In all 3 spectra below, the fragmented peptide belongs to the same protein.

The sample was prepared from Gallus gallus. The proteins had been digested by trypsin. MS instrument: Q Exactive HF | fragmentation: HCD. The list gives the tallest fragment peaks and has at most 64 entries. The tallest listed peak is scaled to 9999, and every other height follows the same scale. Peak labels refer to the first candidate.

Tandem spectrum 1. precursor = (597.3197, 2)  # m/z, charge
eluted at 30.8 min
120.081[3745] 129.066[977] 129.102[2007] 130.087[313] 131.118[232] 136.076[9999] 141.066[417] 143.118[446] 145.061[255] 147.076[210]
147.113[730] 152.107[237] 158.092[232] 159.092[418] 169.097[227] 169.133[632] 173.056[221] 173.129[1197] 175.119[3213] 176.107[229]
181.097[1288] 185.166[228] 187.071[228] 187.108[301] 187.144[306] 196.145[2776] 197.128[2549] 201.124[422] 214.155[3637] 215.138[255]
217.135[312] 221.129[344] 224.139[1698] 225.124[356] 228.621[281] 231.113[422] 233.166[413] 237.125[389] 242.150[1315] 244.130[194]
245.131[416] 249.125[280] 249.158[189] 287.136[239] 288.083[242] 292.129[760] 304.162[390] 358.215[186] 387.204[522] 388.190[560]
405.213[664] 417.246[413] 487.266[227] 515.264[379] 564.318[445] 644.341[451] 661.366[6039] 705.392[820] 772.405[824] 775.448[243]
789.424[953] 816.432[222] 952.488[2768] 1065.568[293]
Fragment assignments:
ion	m/z
y1	175.12
y2	304.16
y3	417.25
y4	564.32
y5	661.37
y6	789.42
y7	952.49
y8	1065.57
b2	242.15
b3	405.21
y1-NH3	158.09
y2-NH3	287.14
y5-NH3	644.34
y6-NH3	772.41
b2-H2O	224.14
b2-NH3	225.12
b3-H2O	387.20
b3-NH3	388.19
b4-H2O	515.26
a2	214.16
PF-CO internal	217.14
PF internal	245.13
YQ internal	292.13
PFL internal	358.22
imm F	120.08
imm Y	136.08
Interpretation: QLYQPFLER (very high)

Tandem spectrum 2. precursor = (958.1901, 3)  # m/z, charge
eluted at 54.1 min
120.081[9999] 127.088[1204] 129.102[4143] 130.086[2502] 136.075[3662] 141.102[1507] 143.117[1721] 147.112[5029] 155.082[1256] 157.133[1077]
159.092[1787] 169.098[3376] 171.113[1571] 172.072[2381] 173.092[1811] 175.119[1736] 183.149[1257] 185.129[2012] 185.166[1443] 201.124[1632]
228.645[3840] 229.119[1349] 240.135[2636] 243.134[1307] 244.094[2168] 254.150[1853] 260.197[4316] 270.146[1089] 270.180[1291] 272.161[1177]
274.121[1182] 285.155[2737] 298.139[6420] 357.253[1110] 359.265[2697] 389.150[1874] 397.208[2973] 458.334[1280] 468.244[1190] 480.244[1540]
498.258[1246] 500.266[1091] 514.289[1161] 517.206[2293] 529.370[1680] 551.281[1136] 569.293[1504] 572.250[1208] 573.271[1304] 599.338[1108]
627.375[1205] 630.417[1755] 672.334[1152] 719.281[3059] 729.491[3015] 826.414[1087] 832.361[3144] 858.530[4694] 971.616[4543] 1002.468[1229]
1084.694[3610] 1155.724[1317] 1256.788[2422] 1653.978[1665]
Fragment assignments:
ion	m/z
y1	147.11
y2	260.20
y3	359.27
y4	458.33
y5	529.37
y6	630.42
y7	729.49
y8	858.53
y9	971.62
y10	1084.69
y11	1155.72
y12	1256.79
b5	517.21
b7	719.28
b8	832.36
b10	1002.47
y1-H2O	129.10
y1-NH3	130.09
AP-CO internal	141.10
IG-CO internal	143.12
TA-H2O internal	155.08
AI-CO internal	157.13
AP internal	169.10
IG internal	171.11
TA internal	173.09
AI internal	185.13
VT internal	201.12
EV internal	229.12
APA internal	240.14
LE internal	243.13
QD internal	244.09
VTA-H2O internal	254.15
AVV internal	270.18
VTA internal	272.16
AMA internal	274.12
PAE internal	298.14
DAMA internal	389.15
PAEV internal	397.21
PAEVT internal	498.26
PAEVTA internal	569.29
imm F	120.08
Interpretation: AMQDAMAIIGFAPAEVTALLEVTAVVLK (very high)

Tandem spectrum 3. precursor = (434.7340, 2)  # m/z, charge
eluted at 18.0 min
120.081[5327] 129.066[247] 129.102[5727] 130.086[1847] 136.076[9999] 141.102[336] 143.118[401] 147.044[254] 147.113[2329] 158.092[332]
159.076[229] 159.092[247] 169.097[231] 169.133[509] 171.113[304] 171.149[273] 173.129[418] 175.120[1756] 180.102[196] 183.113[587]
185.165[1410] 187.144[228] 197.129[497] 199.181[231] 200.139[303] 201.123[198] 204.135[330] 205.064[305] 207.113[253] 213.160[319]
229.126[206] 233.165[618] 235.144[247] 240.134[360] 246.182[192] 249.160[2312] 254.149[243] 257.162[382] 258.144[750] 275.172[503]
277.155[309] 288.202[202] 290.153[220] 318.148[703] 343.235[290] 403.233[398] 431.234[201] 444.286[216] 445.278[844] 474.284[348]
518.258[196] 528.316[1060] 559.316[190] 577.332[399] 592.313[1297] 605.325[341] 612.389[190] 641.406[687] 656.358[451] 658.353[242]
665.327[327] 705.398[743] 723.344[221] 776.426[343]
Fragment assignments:
ion	m/z
y1	147.11
y2	275.17
y4	445.28
y5	592.31
y6	705.40
b2	277.16
y1-H2O	129.10
y1-NH3	130.09
y2-H2O	257.16
y2-NH3	258.14
y5-CH4SO	528.32
b6-CH4SO	658.35
a2	249.16
GL-CO internal	143.12
GL internal	171.11
M(+15.99)G internal	205.06
LM(+15.99)G internal	318.15
LM(+15.99)GL internal	431.23
imm Y	136.08
Interpretation: YLM(+15.99)GLQK (very high)

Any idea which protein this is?
Unconventional myosin-Ia (MYO1A, P47807).

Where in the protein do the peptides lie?
AMQDAMAIIGFAPAEVTALLEVTAVVLK (249-276), QLYQPFLER (632-640), YLMGLQK (790-796).

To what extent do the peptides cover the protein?
44 of 1045 amino acid residues (4%).